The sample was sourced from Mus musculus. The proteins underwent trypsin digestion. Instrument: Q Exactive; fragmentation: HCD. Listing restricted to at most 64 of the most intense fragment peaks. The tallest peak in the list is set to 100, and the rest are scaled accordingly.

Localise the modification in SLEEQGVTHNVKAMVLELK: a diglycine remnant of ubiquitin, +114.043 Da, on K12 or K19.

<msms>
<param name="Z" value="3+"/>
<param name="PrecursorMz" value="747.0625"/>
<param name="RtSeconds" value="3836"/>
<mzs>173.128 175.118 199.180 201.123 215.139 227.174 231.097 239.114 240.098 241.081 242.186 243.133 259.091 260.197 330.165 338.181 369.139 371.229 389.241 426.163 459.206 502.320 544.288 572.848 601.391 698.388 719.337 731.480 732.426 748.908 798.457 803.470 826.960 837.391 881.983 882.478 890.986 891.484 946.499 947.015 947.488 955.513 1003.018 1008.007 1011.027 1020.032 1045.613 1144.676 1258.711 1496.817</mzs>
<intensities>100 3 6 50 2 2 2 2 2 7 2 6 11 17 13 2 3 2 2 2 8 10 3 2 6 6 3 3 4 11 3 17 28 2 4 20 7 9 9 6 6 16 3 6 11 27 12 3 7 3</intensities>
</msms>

K12 fits y2 at 260.197, y4 at 502.320 and y7 at 803.470; the alternative, K19, fails to. With the modification at K12, the peptide reads SLEEQGVTHNVK[GG]AMVLELK.

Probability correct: 0.99
Fragment matches: {"y2 +LK": 260.197, "y3 +E": 389.241, "y4 +L": 502.320, "y5 +V": 601.391, "y6 +M": 732.426, "y7 +A": 803.470, "y8 +K[GG]": 1045.613, "y9 +V": 1144.676, "y9++": 572.848, "y10 +N": 1258.711, "y11++ +H": 698.388, "y12 +T": 1496.817, "y12++": 748.908, "y13++ +V": 798.457, "y14++ +G": 826.960, "y15++ +Q": 890.986, "y16++ +E": 955.513, "y17++ +E": 1020.032, "b2 +SL": 201.123, "b3 +E": 330.165, "b4 +E": 459.206, "y2-H2O": 242.186, "y3-H2O": 371.229, "y15-H2O++": 881.983, "y15-NH3++": 882.478, "y16-H2O++": 946.499, "y16-NH3++": 947.015, "y17-H2O++": 1011.027, "a2": 173.128, "int. LE-CO": 215.139, "int. EE-CO": 231.097, "int. TH": 239.114, "int. EE-H2O": 241.081, "int. LE": 243.133, "int. EE": 259.091, "int. VTH": 338.181, "int. VK[GG]AM": 544.288, "y15++ isotope": 891.484}